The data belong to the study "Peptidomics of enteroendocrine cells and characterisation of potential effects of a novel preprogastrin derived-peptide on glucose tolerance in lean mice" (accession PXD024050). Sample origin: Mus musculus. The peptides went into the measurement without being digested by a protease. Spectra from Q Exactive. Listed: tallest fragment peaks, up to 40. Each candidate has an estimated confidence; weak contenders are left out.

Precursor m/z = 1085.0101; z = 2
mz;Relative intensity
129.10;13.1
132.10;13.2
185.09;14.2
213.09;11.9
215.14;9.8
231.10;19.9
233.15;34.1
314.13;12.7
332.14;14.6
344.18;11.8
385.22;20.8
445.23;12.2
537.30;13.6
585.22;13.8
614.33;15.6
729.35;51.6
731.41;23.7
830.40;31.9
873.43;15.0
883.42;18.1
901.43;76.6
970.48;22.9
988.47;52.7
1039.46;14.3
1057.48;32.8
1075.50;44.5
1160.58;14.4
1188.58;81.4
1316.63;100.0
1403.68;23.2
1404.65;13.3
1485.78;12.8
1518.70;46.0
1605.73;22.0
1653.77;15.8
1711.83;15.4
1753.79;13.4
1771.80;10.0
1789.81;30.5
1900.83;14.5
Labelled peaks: y(1) +I (132.10); y(2) +T (233.15); b(3) +RLD (385.22); b(5) +TQ (614.33); b(6) +D (729.35); b(7) +T (830.40); b(8) +A (901.43); b(9) +S (988.47); b(10) +S (1075.50); b(11) +L (1188.58); b(12) +Q (1316.63); b(13) +S (1403.68); b(14) +D (1518.70); b(15) +S (1605.73); y(2)-18 (215.14); y(3)-18 (344.18); y(4)-18 (445.23); b(8)-18 (883.42); b(10)-18 (1057.48); b(17)-18 (1789.81); a(11) (1160.58); int. TE-18 (213.09); int. TE (231.10); int. TTE-18 (314.13); int. TTE (332.14)
Likeliest peptide: RLDTQDTASSLQSDSTTETI, very strong, 99%
Formula: C86H145N25O40; Precursor error: -1.1 ppm; From protein: Synemin (Synm, Q70IV5); Protein's organism: Mus musculus; Order taken from the database: R1-D3, T4-Q5, T16-E18